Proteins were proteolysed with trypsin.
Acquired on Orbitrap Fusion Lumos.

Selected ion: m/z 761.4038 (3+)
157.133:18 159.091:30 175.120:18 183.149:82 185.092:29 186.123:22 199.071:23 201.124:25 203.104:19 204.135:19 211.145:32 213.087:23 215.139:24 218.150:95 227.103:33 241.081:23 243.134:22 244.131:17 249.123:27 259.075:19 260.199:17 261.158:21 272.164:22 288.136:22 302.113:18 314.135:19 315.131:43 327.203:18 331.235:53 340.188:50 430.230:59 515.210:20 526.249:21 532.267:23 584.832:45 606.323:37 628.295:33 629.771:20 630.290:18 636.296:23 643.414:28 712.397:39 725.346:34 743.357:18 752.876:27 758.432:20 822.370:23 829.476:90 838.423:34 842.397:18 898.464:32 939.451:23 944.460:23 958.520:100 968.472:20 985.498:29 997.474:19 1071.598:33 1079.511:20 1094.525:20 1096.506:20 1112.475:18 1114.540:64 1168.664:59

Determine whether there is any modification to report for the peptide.
No reportable modification.

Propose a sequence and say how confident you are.
VKAVNAEGESEPLEADQAIIAK
Confidence: almost certain
Close rivals: none

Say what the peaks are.
218.150 → y2 +AK
331.235 → y3 +I
643.414 → y6 +QAI
758.432 → y7 +D
829.476 → y8 +A
958.520 → y9 +E
1071.598 → y10 +L
1168.664 → y11 +P
584.832 → y11²⁺
712.397 → b7
898.464 → b9 +GE
985.498 → b10 +S
1114.540 → b11 +E
201.124 → y2-NH3
211.145 → b2-NH3
968.472 → b10-NH3
314.135 → SEP internal
315.131 → NAE internal
340.188 → EPL internal
526.249 → PLEAD internal

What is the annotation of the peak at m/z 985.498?
mz=985.498; ion=b10; description=the first 10 residues (VKAVNAEGES), charge 1+

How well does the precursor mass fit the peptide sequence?
The mass error is +4.1 ppm, as the calculated m/z is 761.4007.

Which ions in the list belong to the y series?
y2, y3, y6, y7, y8, y9, y10 and y11.

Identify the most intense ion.
mz=958.520; ion=y9; description=the last 9 residues (EADQAIIAK), charge 1+